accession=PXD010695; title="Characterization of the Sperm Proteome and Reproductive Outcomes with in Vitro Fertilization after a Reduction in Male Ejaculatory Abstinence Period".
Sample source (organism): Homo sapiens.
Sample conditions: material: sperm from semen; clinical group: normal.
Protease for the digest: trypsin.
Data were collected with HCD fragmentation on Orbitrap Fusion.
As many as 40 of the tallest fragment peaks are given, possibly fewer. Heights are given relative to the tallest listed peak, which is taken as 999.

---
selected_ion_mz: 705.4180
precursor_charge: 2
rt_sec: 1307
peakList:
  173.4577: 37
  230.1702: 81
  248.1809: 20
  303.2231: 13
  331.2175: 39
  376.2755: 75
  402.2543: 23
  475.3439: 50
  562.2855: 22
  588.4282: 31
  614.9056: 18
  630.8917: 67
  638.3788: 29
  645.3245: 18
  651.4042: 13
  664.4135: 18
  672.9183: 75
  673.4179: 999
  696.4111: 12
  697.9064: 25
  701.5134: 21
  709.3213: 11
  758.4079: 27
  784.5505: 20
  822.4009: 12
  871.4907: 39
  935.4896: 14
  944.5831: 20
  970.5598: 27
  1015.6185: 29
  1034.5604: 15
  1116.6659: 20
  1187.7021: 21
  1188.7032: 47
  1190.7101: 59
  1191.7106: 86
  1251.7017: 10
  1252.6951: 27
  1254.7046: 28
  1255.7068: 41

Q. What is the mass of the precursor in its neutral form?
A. The calculation (m/z − 1.00728) × 2 returns 1408.821 Da.

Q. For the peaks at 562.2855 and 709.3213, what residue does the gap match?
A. Measured gap 147.0358 versus residue mass 147.0354: a match to methionine (M) with oxidation.

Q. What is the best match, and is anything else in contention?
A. [TMT6plex]-TAC[Carbamidomethyl]M[Oxidation]LIVK[TMT6plex] - 99%

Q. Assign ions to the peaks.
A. cleaved tag (230.1702) | a1 (303.2231) | b1 (331.2175) | y1 (376.2755) | b2 (402.2543) | y2 (475.3439) | b3 (562.2855) | y3 (588.4282) | b4-CH4SO (645.3245) | p-CH4SO++ (673.4179) | p-H2O++ (696.4111) | y4 (701.5134) | b4 (709.3213) | b5-CH4SO (758.4079) | y5-CH4SO (784.5505) | b5 (822.4009) | b6-CH4SO (871.4907) | b6 (935.4896) | y6-CH4SO (944.5831) | b7-CH4SO (970.5598) | y7-CH4SO (1015.6185) | b7 (1034.5604)

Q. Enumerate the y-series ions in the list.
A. y1, y2, y3 and y4.

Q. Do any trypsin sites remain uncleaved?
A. No, none.

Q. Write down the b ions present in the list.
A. b1, b2, b3, b4, b5, b6 and b7.